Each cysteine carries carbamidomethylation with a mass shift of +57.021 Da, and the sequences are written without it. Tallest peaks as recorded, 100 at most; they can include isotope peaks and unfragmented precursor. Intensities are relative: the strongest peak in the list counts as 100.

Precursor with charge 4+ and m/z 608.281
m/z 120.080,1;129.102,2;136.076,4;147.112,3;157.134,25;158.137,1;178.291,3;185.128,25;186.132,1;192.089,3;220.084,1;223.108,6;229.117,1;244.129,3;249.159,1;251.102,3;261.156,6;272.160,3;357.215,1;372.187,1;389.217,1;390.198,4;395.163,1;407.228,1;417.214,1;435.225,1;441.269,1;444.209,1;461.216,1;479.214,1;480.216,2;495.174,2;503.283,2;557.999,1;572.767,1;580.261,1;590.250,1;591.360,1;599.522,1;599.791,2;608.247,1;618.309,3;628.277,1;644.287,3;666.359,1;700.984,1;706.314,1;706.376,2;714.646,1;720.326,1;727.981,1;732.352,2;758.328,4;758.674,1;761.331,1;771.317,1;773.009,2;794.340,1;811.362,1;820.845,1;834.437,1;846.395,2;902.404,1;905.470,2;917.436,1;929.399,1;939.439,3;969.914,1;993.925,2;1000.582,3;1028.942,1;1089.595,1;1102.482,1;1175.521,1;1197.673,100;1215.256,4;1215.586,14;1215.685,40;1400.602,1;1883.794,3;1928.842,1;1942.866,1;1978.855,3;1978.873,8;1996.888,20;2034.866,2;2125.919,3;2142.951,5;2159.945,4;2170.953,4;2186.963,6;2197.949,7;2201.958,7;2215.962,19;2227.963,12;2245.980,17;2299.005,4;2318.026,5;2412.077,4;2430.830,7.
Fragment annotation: 129.10 = y1-H2O, 136.08 = imm Y, 147.11 = y1, 157.13 = a2, 158.14 = a2 isotope, 185.13 = b2, 186.13 = b2 isotope, 244.13 = y2-NH3, 261.16 = y2, 272.16 = b3, 357.22 = int(LDK), 372.19 = y3-H2O, 390.20 = y3, 407.23 = a4, 417.21 = b4-H2O, 435.23 = b4, 479.21 = int(SYLD), 503.28 = y4, 618.31 = y5, 628.28 = y16+++, 666.36 = b12++, 720.33 = y18+++, 732.35 = y6, 773.01 = y20+++, 846.40 = y7, 917.44 = y8, 1089.60 = b10, 1978.86 = y17-NH3, 2227.96 = y19-H2O, 2245.98 = y19, 2299.01 = y20-H2O
Top hit: LASYLDKVQALEEANNDLENK, carrying an iron(III) ion in place of three protons (+52.911 Da) at an undetermined site
Confidence in the match: fairly high, 90%
Source protein: Keratin, type I cytoskeletal 9 (KRT9, P35527) | Organism: Homo sapiens

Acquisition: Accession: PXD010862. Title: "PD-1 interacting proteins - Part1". The material is from Mus musculus. Conditions of this sample: material: CD4+ effector T cells; extract: Strep-Tactin affinity purification of PD-1 complexes. The digesting enzyme was trypsin. Note that the instrument was Orbitrap Fusion Lumos. Fragment m/z values are singly charged equivalents where a charge could be assigned, and as recorded otherwise.